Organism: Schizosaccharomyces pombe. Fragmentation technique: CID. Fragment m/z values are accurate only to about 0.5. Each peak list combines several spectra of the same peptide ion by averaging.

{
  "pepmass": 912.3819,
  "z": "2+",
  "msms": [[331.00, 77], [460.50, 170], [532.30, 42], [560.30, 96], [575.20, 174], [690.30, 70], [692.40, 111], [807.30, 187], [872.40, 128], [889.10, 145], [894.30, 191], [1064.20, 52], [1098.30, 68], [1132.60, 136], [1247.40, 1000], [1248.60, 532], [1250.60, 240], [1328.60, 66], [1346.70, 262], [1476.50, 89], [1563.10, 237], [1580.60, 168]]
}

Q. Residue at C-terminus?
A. Lysine, K.

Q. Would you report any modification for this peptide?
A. No reportable modification.

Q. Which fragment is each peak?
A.
331.00,y3 +SPK
575.20,y5 +DE
690.30,y6 +D
889.10,y8 +QA
1132.60,y10 +DQ
1247.40,y11 +D
1346.70,y12 +V
692.40,b6
807.30,b7 +D
1580.60,b14
872.40,y8-NH3
1328.60,y12-H2O
560.30,b5-NH3
1476.50,b13-NH3
1248.60,y11 M+1

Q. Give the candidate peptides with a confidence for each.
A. {"SDFQVDDQQADDESPK": "very high"}

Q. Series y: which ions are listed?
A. y3, y5, y6, y8, y10, y11 and y12.